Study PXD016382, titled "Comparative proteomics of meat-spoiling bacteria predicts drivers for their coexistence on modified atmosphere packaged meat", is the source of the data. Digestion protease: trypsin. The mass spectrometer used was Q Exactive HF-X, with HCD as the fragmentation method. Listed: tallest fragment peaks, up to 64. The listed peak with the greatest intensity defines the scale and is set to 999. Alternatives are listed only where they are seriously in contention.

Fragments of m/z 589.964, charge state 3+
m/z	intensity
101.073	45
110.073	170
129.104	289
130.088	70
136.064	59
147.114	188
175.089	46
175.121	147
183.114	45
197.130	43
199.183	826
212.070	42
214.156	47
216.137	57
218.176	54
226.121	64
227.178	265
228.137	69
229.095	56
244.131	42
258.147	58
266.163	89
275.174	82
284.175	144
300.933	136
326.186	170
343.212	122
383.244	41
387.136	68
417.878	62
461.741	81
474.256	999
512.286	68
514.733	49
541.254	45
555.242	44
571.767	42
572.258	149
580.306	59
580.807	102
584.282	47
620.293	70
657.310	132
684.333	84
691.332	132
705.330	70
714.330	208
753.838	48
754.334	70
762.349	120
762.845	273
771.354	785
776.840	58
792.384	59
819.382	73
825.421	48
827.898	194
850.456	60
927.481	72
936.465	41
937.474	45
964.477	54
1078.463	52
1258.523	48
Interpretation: LLNNGAEEDKGDEVHK, 0.99
Elemental formula: C73H118N22O29
Matched intensity: 55%
Bonds covered: 9 of 15
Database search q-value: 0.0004
Species: Leuconostoc gelidum
Measured neutral mass: 1766.870 Da
Peak labels: 199.183 is a2 | 771.354 is y14^2 | 129.104 is y1-H2O | 762.845 is y14-NH3^2 | 227.178 is b2 | 714.330 is y13^2 | 827.898 is y15^2 | 147.114 is y1 | 110.073 is immonium H | 284.175 is y2 | 657.310 is y12^2 | 762.349 is y14-H2O^2 | 266.163 is y2-H2O | 684.333 is y6 | 819.382 is y15-NH3^2 | 620.293 is b12-NH3^2 | 705.330 is y13-H2O^2 | 130.088 is y1-NH3 | 228.137 is internal LN | 512.286 is b5 | 216.137 is internal DK-CO | 229.095 is internal NN | 584.282 is p-NH3^3 | 244.131 is internal DK | 383.244 is y3